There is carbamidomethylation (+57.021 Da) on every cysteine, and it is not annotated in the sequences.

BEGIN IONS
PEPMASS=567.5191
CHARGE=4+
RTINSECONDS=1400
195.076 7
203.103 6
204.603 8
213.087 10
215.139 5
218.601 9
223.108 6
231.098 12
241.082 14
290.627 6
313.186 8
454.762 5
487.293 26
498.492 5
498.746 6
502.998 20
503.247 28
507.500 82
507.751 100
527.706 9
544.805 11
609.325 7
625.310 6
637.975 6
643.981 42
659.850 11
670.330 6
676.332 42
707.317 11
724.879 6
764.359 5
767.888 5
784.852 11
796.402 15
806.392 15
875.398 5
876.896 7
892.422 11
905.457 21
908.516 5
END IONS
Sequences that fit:
* [Gln->pyro-Glu]-QEPGGSHGSETEDTGRSLPSKK, 0.90
Chemical formula: C92H147N29O38 | Theoretical neutral mass: 2266.0462 Da | Mass error: +0.5 ppm | Intensity explained: 60% | Measured neutral mass: 2266.047 Da
Annotated peaks:
m/z 507.751: y20++++ M+1
m/z 507.500: y20++++
m/z 676.332: y20+++
m/z 643.981: y19+++
m/z 487.293: y9++
m/z 796.402: y15++
m/z 241.082: b2
m/z 659.850: y12++
m/z 544.805: y10++
m/z 213.087: a2
m/z 313.186: internal PSK
m/z 609.325: y11++
m/z 767.888: y14++

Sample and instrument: Sample origin: Homo sapiens. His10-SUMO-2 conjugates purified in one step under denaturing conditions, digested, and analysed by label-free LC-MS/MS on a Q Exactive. Conditions of this sample: strain: U2OS; treatment: hydroxyurea; time: 2 h; extract: His10-SUMO-2 conjugate purification (denaturing). The digestion used trypsin. Peptide fragmentation: HCD.